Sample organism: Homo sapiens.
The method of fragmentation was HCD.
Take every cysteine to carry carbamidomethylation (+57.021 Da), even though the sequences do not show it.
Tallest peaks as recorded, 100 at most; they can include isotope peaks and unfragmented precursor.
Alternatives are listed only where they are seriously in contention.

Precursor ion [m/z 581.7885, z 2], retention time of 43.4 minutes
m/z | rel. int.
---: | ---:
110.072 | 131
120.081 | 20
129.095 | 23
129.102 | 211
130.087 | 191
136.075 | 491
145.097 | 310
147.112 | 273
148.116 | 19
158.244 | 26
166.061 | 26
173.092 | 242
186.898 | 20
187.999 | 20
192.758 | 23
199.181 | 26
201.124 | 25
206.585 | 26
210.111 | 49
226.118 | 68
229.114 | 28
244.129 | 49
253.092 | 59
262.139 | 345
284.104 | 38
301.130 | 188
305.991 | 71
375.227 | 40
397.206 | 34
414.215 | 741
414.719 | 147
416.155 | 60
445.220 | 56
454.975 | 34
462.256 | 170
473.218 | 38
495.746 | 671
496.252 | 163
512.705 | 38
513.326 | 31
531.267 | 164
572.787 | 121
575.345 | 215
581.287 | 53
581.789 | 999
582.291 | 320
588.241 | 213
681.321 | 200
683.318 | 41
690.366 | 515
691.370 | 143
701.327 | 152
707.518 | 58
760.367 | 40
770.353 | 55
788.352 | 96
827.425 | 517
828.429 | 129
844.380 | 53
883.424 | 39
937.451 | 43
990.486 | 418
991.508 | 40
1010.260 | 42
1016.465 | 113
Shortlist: {"TAYHDISLDK": "99%"}
Modified residues: none | Chemical formula: C51H79N13O18 | Calculated mass: 1161.5666 Da | Precursor mass error: -3.6 ppm | Share of listed intensity explained: 89% | Protein: Integral membrane protein 2C (ITM2C, Q9NQX7) | Measured neutral mass: 1161.562 Da | Residues whose order the peaks leave open: none
Identified fragments:
mz,ion
147.11,y1
262.14,y2
375.23,y3
462.26,y4
575.35,y5
690.37,y6
827.43,y7
414.22,y7²⁺
990.49,y8
495.75,y8²⁺
531.27,y9²⁺
173.09,b2
473.22,b4
588.24,b5
701.33,b6
788.35,b7
1016.47,b9
129.10,y1-H2O
130.09,y1-NH3
244.13,y2-H2O
683.32,b6-H2O
770.35,b7-H2O
883.42,b8-H2O
145.10,a2
445.22,a4
572.79,prec-H2O²⁺
581.79,prec²⁺
201.12,internal-IS
253.09,internal-HD
301.13,internal-YH
416.16,internal-YHD
110.07,imm(H)
136.08,imm(Y)
148.12,y1 13C
414.72,y7²⁺ 13C
496.25,y8²⁺ 13C
582.29,prec²⁺ 13C
691.37,y6 13C
828.43,y7 13C